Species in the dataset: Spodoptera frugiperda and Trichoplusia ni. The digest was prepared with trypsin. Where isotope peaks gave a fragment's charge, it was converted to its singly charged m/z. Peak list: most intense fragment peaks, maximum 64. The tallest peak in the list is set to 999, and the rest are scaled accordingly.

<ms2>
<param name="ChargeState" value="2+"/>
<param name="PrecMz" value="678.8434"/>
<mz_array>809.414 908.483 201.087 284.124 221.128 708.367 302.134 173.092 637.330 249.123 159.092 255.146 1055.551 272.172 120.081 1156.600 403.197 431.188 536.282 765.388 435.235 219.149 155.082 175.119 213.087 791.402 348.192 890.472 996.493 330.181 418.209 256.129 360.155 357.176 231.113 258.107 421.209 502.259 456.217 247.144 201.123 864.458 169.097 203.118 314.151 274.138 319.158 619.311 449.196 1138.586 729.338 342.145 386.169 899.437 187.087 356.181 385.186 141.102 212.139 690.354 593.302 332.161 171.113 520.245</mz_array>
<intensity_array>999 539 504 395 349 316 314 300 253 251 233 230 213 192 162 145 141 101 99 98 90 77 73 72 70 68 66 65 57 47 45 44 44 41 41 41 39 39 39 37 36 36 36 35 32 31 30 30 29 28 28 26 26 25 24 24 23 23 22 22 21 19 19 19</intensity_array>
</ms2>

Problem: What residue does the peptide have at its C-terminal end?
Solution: That is arginine (R).

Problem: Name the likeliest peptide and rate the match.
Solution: AETFVTATTYPR (prob. 99%)

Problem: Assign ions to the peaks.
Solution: {"175.119": "y1", "272.172": "y2", "435.235": "y3", "536.282": "y4", "637.330": "y5", "708.367": "y6", "809.414": "y7", "908.483": "y8", "1055.551": "y9", "1156.600": "y10", "201.087": "b2", "302.134": "b3", "255.146": "y2-NH3", "418.209": "y3-NH3", "690.354": "y6-H2O", "791.402": "y7-H2O", "890.472": "y8-H2O", "1138.586": "y10-H2O", "284.124": "b3-H2O", "431.188": "b4-H2O", "173.092": "a2", "274.138": "a3", "201.123": "internal VT", "219.149": "internal FV-CO", "221.128": "internal TF-CO", "231.113": "internal TF-H2O", "247.144": "internal FV", "249.123": "internal TF", "330.181": "internal TFV-H2O", "348.192": "internal TFV", "120.081": "imm F"}

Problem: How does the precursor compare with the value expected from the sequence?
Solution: The computed m/z is 678.8433; the error is therefore +0.1 ppm.